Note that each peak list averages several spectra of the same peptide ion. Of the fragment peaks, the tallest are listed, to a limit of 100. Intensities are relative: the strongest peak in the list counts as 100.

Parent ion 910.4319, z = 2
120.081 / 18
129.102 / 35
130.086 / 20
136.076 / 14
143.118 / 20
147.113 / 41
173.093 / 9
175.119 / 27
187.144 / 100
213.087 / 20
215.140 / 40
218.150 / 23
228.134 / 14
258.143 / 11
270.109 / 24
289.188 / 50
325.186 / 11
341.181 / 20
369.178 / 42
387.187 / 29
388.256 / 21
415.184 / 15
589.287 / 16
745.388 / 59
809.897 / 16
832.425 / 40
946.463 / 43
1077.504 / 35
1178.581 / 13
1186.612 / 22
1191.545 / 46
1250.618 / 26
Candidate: TIDGLENMNSPEMVAAK 0.99
Modified residues: none
Cleavages seen: 11 of 16
Protein's organism: Escherichia coli
Residues whose order the peaks leave open: T1-I2, D3-G4, L5-E6, P11-M13
Interpreted peaks:
a2 187.144
y7 745.388
y3 289.188
y11 1191.545
y9 946.463
b4-18 369.178
y1 147.113
b2 215.140
y8 832.425
y10 1077.504
y1-18 129.102
b4 387.187
y2 218.150
y4 388.256
y1-17 130.086
int. DGLE 415.184

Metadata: The biological material was derived from Escherichia coli. These are HCD spectra.